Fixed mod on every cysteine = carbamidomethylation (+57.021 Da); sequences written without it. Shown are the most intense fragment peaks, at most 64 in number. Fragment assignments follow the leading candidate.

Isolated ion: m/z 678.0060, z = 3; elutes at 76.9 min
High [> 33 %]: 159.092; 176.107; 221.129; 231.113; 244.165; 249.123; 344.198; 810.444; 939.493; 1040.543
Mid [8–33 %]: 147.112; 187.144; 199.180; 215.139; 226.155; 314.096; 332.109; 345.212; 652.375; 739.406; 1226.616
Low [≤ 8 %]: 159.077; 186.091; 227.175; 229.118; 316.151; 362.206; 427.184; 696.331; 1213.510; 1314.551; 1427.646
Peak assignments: 147.112 = y1, 159.077 = int(AS), 159.092 = imm W, 187.144 = int(TI-CO), 199.180 = int(IL-CO), 215.139 = int(TI), 221.129 = a2, 226.155 = y2-H2O, 227.175 = int(IL), 229.118 = int(LD), 231.113 = b2-H2O, 244.165 = y2, 249.123 = b2, 314.096 = int(DSE-H2O), 316.151 = int(LDS), 332.109 = int(DSE), 344.198 = b3-H2O, 345.212 = y3, 362.206 = b3, 652.375 = y6, 739.406 = y7, 810.444 = y8, 939.493 = y9, 1040.543 = y10, 1226.616 = y11
Sequence: FTILDSEWTEASGHLTPK (confidence 99%)
Calculated mass: 2030.9949 Da
Mass error: +0.6 ppm
Matched intensity: 84%
Cleavages seen: 11 of 17
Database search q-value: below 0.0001
Precursor neutral mass: 2030.996 Da
Order taken from the database: F1-T2, L4-E7, G13-L15

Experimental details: This sample is of Microbacterium sp. origin. Conditions of this sample: strain: HG3. Proteins were cut into peptides with trypsin. Which instrument? Q Exactive HF.